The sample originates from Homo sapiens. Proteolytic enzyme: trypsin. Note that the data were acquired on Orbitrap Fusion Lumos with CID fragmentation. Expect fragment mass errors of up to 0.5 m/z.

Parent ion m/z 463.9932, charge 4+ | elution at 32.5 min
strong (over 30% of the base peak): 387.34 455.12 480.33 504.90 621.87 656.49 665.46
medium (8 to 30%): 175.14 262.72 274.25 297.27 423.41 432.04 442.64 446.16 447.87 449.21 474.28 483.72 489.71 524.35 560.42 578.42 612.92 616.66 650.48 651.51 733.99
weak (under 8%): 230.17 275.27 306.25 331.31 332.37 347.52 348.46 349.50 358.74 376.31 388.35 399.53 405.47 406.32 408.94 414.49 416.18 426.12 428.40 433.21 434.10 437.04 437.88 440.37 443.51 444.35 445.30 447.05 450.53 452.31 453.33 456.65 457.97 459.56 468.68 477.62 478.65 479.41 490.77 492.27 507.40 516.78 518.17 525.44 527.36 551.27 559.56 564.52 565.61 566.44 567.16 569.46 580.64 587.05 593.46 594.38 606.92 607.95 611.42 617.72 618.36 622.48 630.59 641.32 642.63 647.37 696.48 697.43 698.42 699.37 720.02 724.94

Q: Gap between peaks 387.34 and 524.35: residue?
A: The gap equals 137.01 and corresponds to histidine (H), which has a residue mass of 137.06.

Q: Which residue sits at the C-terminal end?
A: R = arginine.

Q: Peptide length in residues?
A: Length: 13 residues.

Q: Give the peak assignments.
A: [(175.14, "y1 +R"), (274.25, "y2 +V"), (387.34, "y3 +I"), (524.35, "y4 +H"), (262.72, "y4^2"), (611.42, "y5 +S"), (423.41, "y7^2 +FS"), (504.90, "b6^2"), (578.42, "b7^2 +F"), (621.87, "b8^2 +S"), (665.46, "b9^2 +S"), (733.99, "b10^2 +H"), (612.92, "b8-18^2"), (656.49, "b9-18^2"), (388.35, "y3 M+1"), (525.44, "y4 M+1")]

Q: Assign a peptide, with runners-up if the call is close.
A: [TMT6plex]-SQDRYEFSSHIVR
Confidence in the match: 99%

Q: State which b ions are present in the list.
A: b6, b7, b8, b9 and b10.

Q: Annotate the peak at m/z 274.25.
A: The ion y2 gives the peak at m/z 274.25; it corresponds to the last 2 residues (VR), charge 1+.

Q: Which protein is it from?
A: Zinc finger protein Helios (IKZF2, Q9UKS7), residues 508 to 520; it is shared, with other genes numbering 1.